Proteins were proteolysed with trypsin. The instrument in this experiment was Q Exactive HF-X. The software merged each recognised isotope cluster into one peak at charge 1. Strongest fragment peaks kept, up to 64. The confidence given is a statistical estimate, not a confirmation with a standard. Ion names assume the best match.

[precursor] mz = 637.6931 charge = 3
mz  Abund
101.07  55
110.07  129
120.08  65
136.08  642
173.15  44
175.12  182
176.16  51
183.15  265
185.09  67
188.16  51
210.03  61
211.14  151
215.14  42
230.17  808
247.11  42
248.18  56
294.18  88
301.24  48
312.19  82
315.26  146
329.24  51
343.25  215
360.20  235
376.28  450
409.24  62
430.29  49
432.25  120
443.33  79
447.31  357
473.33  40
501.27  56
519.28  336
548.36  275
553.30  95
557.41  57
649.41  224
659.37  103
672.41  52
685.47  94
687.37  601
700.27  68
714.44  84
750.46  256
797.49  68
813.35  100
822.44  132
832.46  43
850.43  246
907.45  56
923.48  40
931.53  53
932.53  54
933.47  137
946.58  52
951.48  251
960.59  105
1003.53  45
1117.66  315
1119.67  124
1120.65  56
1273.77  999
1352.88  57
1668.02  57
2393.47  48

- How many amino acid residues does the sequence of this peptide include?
  Length: 14 residues.

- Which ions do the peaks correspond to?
  - 136.08: imm Y
- 183.15: PL-CO internal
- 185.09: SP internal
- 211.14: PL internal
- 215.14: LT internal
- 230.17: tag ion
- 294.18: TPL-H2O internal
- 312.19: TPL internal
- 376.28: y1
- 430.29: y2-NH3
- 432.25: b2
- 447.31: y2
- 501.27: b3-H2O
- 519.28: b3
- 548.36: y3
- 649.41: y4
- 659.37: a5
- 687.37: b5
- 750.46: y5
- 822.44: a6
- 850.43: b6
- 923.48: a7
- 933.47: b7-H2O
- 951.48: b7
- 960.59: y7

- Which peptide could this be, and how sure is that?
  (tmt)-MASPAYTPLTTTAK(tmt)
Confidence: 99%
Alternatives: none found

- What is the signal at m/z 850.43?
  At m/z 850.43 the ion is b6, which denotes the first 6 residues (MASPAY), charge 1+.